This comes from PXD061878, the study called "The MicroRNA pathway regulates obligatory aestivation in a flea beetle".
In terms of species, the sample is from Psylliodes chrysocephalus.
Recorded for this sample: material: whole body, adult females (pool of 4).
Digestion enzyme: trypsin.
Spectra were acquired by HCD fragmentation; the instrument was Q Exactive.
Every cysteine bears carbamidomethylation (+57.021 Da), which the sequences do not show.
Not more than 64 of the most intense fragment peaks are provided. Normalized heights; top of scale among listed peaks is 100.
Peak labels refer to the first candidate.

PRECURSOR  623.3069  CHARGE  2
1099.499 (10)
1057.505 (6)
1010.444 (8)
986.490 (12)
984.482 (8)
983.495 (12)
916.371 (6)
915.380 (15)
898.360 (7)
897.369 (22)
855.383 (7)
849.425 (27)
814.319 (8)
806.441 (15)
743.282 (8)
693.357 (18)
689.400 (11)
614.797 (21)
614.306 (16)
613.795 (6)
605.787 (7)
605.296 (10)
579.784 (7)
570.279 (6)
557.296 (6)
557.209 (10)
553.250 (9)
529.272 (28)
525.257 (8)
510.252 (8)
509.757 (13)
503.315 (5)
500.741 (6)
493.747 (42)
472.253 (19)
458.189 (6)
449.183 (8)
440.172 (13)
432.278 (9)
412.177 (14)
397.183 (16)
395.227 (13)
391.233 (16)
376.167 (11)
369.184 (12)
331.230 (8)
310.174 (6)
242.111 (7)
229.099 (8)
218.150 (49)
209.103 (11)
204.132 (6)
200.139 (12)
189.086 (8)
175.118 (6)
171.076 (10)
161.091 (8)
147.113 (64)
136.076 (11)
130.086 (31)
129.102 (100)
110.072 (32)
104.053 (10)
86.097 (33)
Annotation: y1 147.11; y2 218.15; y3 331.23; y4 432.28; y5 503.32; y6 689.40; y7 849.43; y8 986.49; y8++ 493.75; y9 1057.51; y9++ 529.27; y10++ 579.78; b2 189.09; b4 397.18; b5 557.21; b6 743.28; b7 814.32; b8 915.38; b8++ 458.19; b10 1099.50; y1-H2O 129.10; y1-NH3 130.09; y2-H2O 200.14; b2-H2O 171.08; b3-H2O 242.11; b8-H2O 897.37; b8-H2O++ 449.18; b9-H2O 1010.44; a2 161.09; a4 369.18; prec-H2O++ 614.31; prec-NH3++ 614.80; int. AH 209.10; int. WATI 472.25; imm. L/I 86.10; imm. H 110.07
Peptide call: STAHCWATIAK
Confidence: 99%
Modifications: only the fixed ones | Monoisotopic mass: 1244.5972 Da | Error: +1.6 ppm | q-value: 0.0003 | Source protein: ADP/ATP translocase (PSYICH_LOCUS1589, A0A9P0G7R3) | Position in protein: 254-264 | Taxon: Psylliodes chrysocephalus | Measured neutral mass: 1244.599 Da | Residues the ladder does not order: none